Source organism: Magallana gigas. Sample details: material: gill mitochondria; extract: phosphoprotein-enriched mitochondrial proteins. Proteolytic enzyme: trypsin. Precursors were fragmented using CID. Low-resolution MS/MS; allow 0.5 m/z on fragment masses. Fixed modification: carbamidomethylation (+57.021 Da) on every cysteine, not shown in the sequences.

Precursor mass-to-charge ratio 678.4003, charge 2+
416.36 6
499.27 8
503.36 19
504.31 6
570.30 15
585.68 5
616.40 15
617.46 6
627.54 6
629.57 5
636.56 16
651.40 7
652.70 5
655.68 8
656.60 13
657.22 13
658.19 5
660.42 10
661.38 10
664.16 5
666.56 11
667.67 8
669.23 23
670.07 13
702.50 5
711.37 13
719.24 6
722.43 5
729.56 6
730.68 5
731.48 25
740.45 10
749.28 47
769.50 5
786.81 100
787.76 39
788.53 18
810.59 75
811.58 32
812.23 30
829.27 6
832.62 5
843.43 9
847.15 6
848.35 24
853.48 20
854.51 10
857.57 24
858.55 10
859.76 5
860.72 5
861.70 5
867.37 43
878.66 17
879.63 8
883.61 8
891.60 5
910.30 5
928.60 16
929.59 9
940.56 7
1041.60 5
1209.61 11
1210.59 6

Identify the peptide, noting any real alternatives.
ADQLAAGLLSLGVK 99%

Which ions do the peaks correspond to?
416.36: y4 | 503.36: y5 | 616.40: y6 | 729.56: y7 | 857.57: y9 | 928.60: y10 | 1041.60: y11 | 499.27: b5 | 570.30: b6 | 740.45: b8 | 853.48: b9 | 940.56: b10 | 1209.61: b13 | 769.50: y8-NH3 | 722.43: b8-H2O | 669.23: prec-H2O++ | 504.31: y5 M+1 | 617.46: y6 M+1 | 854.51: b9 M+1 | 858.55: y9 M+1 | 929.59: y10 M+1 | 1210.59: b13 M+1

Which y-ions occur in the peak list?
y4, y5, y6, y7, y9, y10 and y11.